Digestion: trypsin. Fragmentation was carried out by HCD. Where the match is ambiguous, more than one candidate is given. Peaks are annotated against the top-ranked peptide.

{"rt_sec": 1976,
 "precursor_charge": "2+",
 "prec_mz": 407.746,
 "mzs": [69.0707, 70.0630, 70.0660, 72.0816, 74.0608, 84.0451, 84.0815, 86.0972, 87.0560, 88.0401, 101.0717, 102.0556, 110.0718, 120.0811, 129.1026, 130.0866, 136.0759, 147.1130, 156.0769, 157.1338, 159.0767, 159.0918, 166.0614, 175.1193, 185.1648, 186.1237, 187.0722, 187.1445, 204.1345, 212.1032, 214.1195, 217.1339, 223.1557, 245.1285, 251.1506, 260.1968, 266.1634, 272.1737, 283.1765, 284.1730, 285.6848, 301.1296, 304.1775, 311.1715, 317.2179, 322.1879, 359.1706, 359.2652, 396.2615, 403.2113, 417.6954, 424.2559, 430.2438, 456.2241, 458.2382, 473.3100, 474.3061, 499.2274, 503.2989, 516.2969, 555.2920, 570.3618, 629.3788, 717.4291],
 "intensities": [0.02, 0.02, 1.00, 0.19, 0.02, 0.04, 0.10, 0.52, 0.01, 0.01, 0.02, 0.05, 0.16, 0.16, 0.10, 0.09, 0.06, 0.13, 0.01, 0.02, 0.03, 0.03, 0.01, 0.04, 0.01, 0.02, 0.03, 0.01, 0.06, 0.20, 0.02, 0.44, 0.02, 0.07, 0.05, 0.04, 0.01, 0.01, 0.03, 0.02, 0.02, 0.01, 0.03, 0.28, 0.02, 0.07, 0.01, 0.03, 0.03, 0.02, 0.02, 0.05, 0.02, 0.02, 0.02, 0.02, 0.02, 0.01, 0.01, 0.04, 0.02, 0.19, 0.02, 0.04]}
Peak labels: 70.0660 = imm P, 72.0816 = imm V, 84.0815 = imm K-NH3, 86.0972 = imm L/I, 87.0560 = imm N, 120.0811 = imm F, 129.1026 = y1-H2O, 130.0866 = y1-NH3, 147.1130 = y1, 186.1237 = int. NV-CO, 212.1032 = int. PN, 214.1195 = int. NV, 217.1339 = a2, 245.1285 = b2, 260.1968 = y2, 285.6848 = y5(2+), 311.1715 = int. PNV, 359.1706 = int. FPN, 359.2652 = y3, 424.2559 = int. PNVI, 456.2241 = b4, 458.2382 = int. FPNV, 473.3100 = y4, 555.2920 = b5, 570.3618 = y5, 717.4291 = y6
Call: PFPNVIK (very high)
Modified residues: none | Theoretical neutral mass: 813.4749 Da | Intensity explained: 77% | Backbone bonds with an ion: 6 of 6 | Residues the ladder does not order: none